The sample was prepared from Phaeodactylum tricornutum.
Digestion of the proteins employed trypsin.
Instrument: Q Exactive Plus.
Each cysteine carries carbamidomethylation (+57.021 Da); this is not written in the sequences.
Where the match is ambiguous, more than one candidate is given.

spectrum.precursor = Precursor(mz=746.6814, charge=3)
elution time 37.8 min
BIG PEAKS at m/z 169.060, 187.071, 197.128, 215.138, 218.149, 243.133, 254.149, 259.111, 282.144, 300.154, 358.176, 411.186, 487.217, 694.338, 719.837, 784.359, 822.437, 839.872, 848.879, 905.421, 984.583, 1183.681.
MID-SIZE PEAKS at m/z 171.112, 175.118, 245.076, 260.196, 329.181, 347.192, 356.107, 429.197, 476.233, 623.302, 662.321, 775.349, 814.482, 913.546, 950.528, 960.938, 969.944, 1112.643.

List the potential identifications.
EGLEIEEDEDEKKAFEEAK (99%)

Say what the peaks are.
169.060 b2-H2O, 171.112 int(GL), 187.071 b2, 215.138 int(LE-CO), 218.149 y2, 243.133 int(LE), 245.076 int(ED), 282.144 b3-H2O, 300.154 b3, 329.181 y3-H2O, 347.192 y3, 411.186 b4-H2O, 429.197 b4, 476.233 y4, 623.302 y5, 662.321 y11^2, 694.338 y6, 719.837 y12^2, 775.349 y13-H2O^2, 784.359 y13^2, 822.437 y7, 839.872 y14-H2O^2, 848.879 y14^2, 905.421 y15^2, 950.528 y8, 960.938 y16-H2O^2, 969.944 y16^2

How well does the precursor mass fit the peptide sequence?
Referenced to the computed m/z of 746.6814, the error is 0.0 ppm.

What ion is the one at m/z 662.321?
m/z: 662.321 | Ion: y11^2 | Description: the last 11 residues (EDEKKAFEEAK), charge 2+

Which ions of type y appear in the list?
y2, y3, y4, y5, y6, y7, y8, y11, y12, y13, y14, y15 and y16.